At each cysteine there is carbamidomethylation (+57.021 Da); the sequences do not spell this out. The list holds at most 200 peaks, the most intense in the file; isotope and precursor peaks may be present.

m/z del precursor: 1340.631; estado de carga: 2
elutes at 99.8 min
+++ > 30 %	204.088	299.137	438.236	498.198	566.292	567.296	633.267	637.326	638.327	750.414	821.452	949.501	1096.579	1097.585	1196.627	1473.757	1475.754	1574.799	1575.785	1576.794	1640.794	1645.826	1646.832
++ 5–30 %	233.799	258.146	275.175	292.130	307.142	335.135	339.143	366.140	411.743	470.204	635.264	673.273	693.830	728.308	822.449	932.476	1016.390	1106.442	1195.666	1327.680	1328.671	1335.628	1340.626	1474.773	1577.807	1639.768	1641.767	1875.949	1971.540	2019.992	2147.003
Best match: YYGGGYGSTQ[+0.9840]ATFMVFQALAQYQK
Probability correct: 70%
Also possible: YYGGGYGSTQATFMVFQALAQYQK with an M+1 precursor - 25%
Either deamidation, or the instrument picked a heavier isotope.
Precursor neutral mass: 2679.247 Da
Assigned peaks (first sequence): 258.146 y2-NH3+; 275.175 y2+; 292.130 int(QY); 299.137 a2+; 335.135 int(YGGG); 366.140 b3-H2O+; 438.236 y3+; 470.204 a5+; 498.198 b5+; 566.292 y4+; 567.296 y4+ iso1; 637.326 y5+; 638.327 y5+ iso1; 750.414 y6+; 821.452 y7+; 822.449 y7+ iso1; 932.476 y8-NH3+; 949.501 y8+; 1096.579 y9+; 1097.585 y9+ iso1; 1106.442 b11+; 1340.626 precursor++; 1473.757 y12+; 1474.773 y12+ iso1; 1574.799 y13+; 1645.826 y14+; 1646.832 y14+ iso1; 1875.949 y16+; 2019.992 y18+

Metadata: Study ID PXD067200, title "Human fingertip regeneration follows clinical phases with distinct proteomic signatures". Organism: Homo sapiens. The peptides result from digestion with trypsin. The instrument in this experiment was Q Exactive HF.